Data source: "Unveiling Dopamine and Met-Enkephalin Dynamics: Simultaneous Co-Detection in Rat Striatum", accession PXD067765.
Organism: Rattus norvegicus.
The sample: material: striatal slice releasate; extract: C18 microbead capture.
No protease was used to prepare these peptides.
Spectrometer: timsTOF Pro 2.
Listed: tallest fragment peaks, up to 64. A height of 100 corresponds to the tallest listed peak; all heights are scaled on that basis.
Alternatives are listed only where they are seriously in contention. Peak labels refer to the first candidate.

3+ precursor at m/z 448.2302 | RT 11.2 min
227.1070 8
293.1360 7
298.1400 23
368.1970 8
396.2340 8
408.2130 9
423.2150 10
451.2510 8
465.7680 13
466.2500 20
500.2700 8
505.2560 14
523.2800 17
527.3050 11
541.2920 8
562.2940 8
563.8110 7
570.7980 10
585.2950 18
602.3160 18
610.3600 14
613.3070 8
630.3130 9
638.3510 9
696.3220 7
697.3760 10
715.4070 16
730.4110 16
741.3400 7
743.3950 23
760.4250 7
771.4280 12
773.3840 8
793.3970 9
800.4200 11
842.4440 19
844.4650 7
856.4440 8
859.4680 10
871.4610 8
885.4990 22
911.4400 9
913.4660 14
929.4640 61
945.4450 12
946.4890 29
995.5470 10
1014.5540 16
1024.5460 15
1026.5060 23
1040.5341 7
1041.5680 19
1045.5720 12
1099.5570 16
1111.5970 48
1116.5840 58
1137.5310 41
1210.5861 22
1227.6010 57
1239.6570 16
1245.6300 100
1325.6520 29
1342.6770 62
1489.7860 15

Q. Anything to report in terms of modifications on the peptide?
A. No, none.

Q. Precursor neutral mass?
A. The neutral mass is 1341.669 Da, from (m/z − 1.00728) × 3.

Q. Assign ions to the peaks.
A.
y5: 602.3160
y6 +K: 730.4110
y7 +E: 859.4680
y8 +S: 946.4890
y9 +V: 1045.5720
y9(2+): 523.2800
y10 +A: 1116.5840
y11 +E: 1245.6300
b2 +PE: 227.1070
b3 +A: 298.1400
b9: 1026.5060
y5-NH3: 585.2950
y7-NH3: 842.4440
y8-NH3: 929.4640
y10-NH3: 1099.5570
y11-H2O: 1227.6010
b9-NH3(2+): 505.2560
prec: 1342.6770

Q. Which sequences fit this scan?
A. PEAVSEKREIQG
Confidence: very strong
Lower-ranked matches: -

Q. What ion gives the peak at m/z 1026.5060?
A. The ion b9 gives the peak at m/z 1026.5060; it corresponds to the first 9 residues (PEAVSEKRE), charge 1+.

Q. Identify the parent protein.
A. Microtubule-associated protein 2 (Map2, P15146), residues 524 to 535.